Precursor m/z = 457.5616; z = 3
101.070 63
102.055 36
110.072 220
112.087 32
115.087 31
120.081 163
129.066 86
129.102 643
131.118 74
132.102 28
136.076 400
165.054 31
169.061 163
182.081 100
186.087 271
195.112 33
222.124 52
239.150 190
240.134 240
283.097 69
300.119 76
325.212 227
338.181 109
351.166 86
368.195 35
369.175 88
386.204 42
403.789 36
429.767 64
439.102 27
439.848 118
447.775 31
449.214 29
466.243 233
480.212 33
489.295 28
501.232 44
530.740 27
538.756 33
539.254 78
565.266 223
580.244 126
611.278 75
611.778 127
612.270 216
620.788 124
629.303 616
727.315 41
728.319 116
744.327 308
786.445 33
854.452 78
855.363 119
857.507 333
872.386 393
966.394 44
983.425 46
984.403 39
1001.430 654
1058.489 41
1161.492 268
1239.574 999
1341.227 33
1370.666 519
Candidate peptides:
* IQKEQDYQRY, firm
PTMs: none; Precursor error: +0.2 ppm; Matched intensity: 54%; Source protein: Transmembrane emp24 domain-containing protein 4 (TMED4, Q7Z7H5); Measured neutral mass: 1369.663 Da; Residues the ladder does not order: I1-Q2
Peak labels:
mz,ion
182.08,y1
338.18,y2
466.24,y3
629.30,y4
744.33,y5
872.39,y6
1001.43,y7
565.27,y8++
449.21,y3-NH3
612.27,y4-NH3
855.36,y6-NH3
983.43,y7-H2O
984.40,y7-NH3
1239.57,y9-H2O
620.79,y9-NH3++
1370.67,prec
386.20,QKE internal
501.23,KEQD internal
101.07,imm(Q)
102.06,imm(E)
112.09,imm(R-NH3)
136.08,imm(Y)

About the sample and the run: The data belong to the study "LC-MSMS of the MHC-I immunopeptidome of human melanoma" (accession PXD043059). Sample species: Homo sapiens. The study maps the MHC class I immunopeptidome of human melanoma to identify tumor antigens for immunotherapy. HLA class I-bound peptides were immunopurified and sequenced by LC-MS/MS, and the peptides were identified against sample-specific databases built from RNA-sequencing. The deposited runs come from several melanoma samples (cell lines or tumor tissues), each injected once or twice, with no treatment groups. Sample conditions: extract: MHC class I immunoprecipitated peptides. Enzyme field: none; sample not digested. Instrument: orbitrap.